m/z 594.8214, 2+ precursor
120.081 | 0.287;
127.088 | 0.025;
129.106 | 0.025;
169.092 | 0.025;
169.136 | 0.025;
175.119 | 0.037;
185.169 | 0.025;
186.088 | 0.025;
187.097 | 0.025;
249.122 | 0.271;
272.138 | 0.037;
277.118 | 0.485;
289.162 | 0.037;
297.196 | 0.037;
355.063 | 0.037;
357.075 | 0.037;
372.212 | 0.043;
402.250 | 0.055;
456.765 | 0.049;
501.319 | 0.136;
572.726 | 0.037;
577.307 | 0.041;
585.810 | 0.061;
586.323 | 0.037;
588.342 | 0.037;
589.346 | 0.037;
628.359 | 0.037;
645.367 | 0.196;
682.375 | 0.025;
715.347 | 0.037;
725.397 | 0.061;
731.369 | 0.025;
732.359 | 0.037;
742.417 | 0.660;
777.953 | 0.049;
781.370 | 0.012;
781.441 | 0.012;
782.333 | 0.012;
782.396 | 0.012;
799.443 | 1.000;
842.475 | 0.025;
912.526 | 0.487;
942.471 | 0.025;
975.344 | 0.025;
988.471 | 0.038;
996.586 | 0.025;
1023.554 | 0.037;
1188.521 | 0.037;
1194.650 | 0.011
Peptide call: FELGPGSVINR (99%)
Backbone bonds with an ion: 9 of 10 | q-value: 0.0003 | From protein: Uncharacterized protein LOC101499286 (LOC101499286, A0A1S2YH27) | Order taken from the database: F1-E2
Peak labels: 175.119 [y1]; 289.162 [y2]; 402.250 [y3]; 501.319 [y4]; 588.342 [y5]; 645.367 [y6]; 742.417 [y7]; 799.443 [y8]; 912.526 [y9]; 456.765 [y9^2]; 277.118 [b2]; 272.138 [y2-17]; 725.397 [y7-17]; 1023.554 [y10-18]; 249.122 [a2]; 585.810 [p-18^2]; 120.081 [immonium F]

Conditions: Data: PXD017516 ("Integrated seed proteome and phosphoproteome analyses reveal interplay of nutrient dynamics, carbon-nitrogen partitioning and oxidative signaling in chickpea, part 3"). Taxon: Cicer arietinum. Digestion protease: trypsin. Source instrument: TripleTOF 6600.